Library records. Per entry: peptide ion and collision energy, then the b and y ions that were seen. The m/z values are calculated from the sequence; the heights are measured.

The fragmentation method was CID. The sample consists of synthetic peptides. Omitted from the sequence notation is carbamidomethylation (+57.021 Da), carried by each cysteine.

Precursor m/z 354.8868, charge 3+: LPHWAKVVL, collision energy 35
(132.1019 3) [y1],
(348.2030 4) [b3],
(416.7451 2) [b7^2],
(426.7581 4) [y7^2],
(458.3337 2) [y4],
(466.2793 17) [b8^2],
(475.2845 100) [y8^2],
(529.3708 2) [y5],
(715.4501 3) [y6]

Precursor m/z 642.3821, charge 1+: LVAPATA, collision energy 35
(191.1026 2) [y2],
(359.1925 100) [y4],
(430.2296 36) [y5],
(452.2867 9) [b5],
(553.3344 28) [b6]

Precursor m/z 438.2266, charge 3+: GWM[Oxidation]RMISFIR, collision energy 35
(175.1190 5) [y1],
(244.1080 17) [b2],
(261.6554 6) [y4^2],
(288.2030 4) [y2],
(339.6461 5) [b5^2],
(383.7177 3) [y6^2],
(391.1435 1) [b3],
(396.1882 22) [b6^2],
(513.2384 2) [b8^2],
(522.3035 26) [y4],
(535.2859 100) [y8^2],
(628.3256 17) [y9^2],
(635.3875 4) [y5],
(678.2850 2) [b5],
(791.3691 1) [b6]

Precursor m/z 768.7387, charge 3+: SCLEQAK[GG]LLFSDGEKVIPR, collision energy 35
(248.0699 21) [b2],
(272.1717 17) [y2],
(306.7132 2) [y5^2],
(361.1540 20) [b3],
(371.2345 8) [y6^2],
(385.2558 24) [y3],
(399.7452 34) [y7^2],
(457.2587 7) [y8^2],
(466.2187 4) [b7^2],
(484.3242 27) [y4],
(490.1966 16) [b4],
(500.7747 28) [y9^2],
(522.7607 5) [b8^2],
(574.3090 65) [y10^2],
(579.3028 4) [b9^2],
(612.4191 24) [y5],
(618.2552 19) [b5],
(630.8510 43) [y11^2],
(652.8370 11) [b10^2],
(687.3930 72) [y12^2],
(689.2923 20) [b6],
(696.3530 11) [b11^2],
(741.4617 53) [y6],
(753.8665 16) [b12^2],
(782.3772 5) [b13^2],
(798.4832 37) [y7],
(808.4620 36) [y13^2],
(843.9805 100) [y14^2],
(846.8985 15) [b14^2],
(908.0098 91) [y15^2],
(910.9460 11) [b15^2],
(913.5101 13) [y8],
(931.4302 18) [b7],
(960.4802 12) [b16^2],
(972.5311 83) [y16^2],
(1000.5422 23) [y9],
(1017.0222 14) [b17^2],
(1029.0731 76) [y17^2],
(1044.5143 12) [b8],
(1065.5486 5) [b18^2],
(1109.0885 3) [y18^2],
(1147.6106 19) [y10],
(1157.5983 15) [b9],
(1260.6947 10) [y11],
(1304.6667 6) [b10],
(1373.7787 6) [y12],
(1391.6987 5) [b11],
(1506.7257 7) [b12],
(1692.7898 2) [b14]

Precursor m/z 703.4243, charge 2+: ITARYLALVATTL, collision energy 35
(215.1390 5) [b2],
(233.1496 9) [y2],
(334.1973 6) [y3],
(359.7159 1) [b6^2],
(405.2344 22) [y4],
(442.2773 3) [b4],
(501.3108 6) [b9^2],
(504.3028 23) [y5],
(536.8293 9) [b10^2],
(560.8398 13) [y10^2],
(587.3531 18) [b11^2],
(596.3585 3) [y11^2],
(605.3406 3) [b5],
(617.3868 13) [y6],
(637.8770 86) [b12^2],
(646.8823 4) [y12^2],
(688.4240 12) [y7],
(718.4246 10) [b6],
(789.4617 10) [b7],
(902.5458 28) [b8],
(1001.6143 100) [b9],
(1072.6514 23) [b10],
(1120.6725 4) [y10],
(1173.6990 14) [b11],
(1274.7467 1) [b12]

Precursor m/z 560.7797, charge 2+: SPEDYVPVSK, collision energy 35
(185.0921 9) [b2],
(234.1448 7) [y2],
(314.1347 11) [b3],
(333.2133 2) [y3],
(346.7025 1) [y6^2],
(429.1616 20) [b4],
(430.2660 100) [y4],
(468.7373 4) [y8^2],
(517.2637 66) [y9^2],
(529.3344 38) [y5],
(592.2249 13) [b5],
(691.2933 36) [b6],
(692.3978 39) [y6],
(788.3461 1) [b7],
(807.4247 46) [y7],
(887.4146 7) [b8],
(936.4673 36) [y8],
(974.4465 4) [b9]

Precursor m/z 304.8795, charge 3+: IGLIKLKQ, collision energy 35
(147.0764 2) [y1],
(171.1128 3) [b2],
(194.6314 1) [y3^2],
(263.1916 7) [b5^2],
(275.1714 3) [y2],
(284.1969 2) [b3],
(315.2209 2) [y5^2],
(371.7629 14) [y6^2],
(383.7811 1) [b7^2],
(388.2554 2) [y3],
(400.2737 100) [y7^2]